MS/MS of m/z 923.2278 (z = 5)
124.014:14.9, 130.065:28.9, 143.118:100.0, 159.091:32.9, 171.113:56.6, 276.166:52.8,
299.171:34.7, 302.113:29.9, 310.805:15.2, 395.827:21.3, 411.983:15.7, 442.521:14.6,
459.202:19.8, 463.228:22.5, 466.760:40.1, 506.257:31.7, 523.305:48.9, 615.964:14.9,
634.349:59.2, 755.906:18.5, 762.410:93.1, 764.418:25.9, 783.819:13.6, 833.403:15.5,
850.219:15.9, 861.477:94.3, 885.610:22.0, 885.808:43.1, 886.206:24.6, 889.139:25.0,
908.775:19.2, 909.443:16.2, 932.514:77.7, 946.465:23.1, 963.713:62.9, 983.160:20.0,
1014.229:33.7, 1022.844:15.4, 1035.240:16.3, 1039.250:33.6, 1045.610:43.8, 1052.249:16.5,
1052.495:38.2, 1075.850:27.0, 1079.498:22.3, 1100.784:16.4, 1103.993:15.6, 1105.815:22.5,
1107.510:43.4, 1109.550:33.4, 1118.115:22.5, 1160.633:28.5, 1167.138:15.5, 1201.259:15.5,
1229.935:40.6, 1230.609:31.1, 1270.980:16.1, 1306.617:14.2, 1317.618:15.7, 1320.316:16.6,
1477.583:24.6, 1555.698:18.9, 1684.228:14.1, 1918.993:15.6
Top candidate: AVQC(cam)TSDYPEHVC(cam)EVLLTM(ox)ERTEGSLEDWDIAVQKTETR [90%]
Calculated monoisotopic mass: 4611.1204 Da
Precursor mass error: -3.8 ppm
Matched intensity: 48%
Protein's organism: Homo sapiens
Measured neutral mass: 4611.103 Da
Assignments: a2 143.12 | imm W 159.09 | b2 171.11 | y2 276.17 | b3 299.17 | internal DW 302.11 | b4 459.20 | internal PEHV 463.23 | y8^2+ 466.76 | y4 506.26 | y9^2+ 523.31 | y5 634.35 | y6 762.41 | y7 861.48 | y23^3+ 908.78 | y8 932.51 | y24^3+ 946.47 | y27^3+ 1075.85 | y10 1160.63 | y31^3+ 1229.94

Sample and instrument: The material is from Homo sapiens. The sample: clinical group: histologically normal; time: fetal; material: ovary; extract: basic reversed-phase peptide fractionation; method: basic reversed-phase fractionation, LTQ Orbitrap Elite; fraction: 12. The proteins were cleaved with trypsin. MS2 fragmentation method: HCD.